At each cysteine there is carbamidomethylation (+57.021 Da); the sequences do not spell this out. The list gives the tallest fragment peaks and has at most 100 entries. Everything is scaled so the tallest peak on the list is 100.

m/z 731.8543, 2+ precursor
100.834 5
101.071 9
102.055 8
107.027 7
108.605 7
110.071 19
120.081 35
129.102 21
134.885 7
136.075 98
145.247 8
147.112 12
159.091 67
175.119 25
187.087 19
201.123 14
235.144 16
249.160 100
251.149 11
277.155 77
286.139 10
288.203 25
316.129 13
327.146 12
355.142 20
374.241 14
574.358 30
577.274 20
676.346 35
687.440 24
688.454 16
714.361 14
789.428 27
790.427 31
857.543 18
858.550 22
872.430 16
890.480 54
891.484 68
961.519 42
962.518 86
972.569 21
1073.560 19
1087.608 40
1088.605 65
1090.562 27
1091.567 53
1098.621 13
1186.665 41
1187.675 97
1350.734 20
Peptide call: EGWEATLVCELR, 99%
Mods: only the fixed ones
Calculated monoisotopic mass: 1461.6922 Da
Cleavages seen: 8 of 11
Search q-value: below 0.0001
Order taken from the database: E1-W3, C9-E10
Marked peaks: 102.055 is a1, 159.091 is imm W, 175.119 is y1, 288.203 is y2, 355.142 is b3-18, 577.274 is y4, 676.346 is y5, 789.428 is y6, 890.480 is y7, 961.519 is y8, 1090.562 is y9

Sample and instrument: The biological source of the sample is Toxoplasma gondii ME49. Protein digestion was performed with trypsin. Acquisition instrument: Orbitrap Eclipse.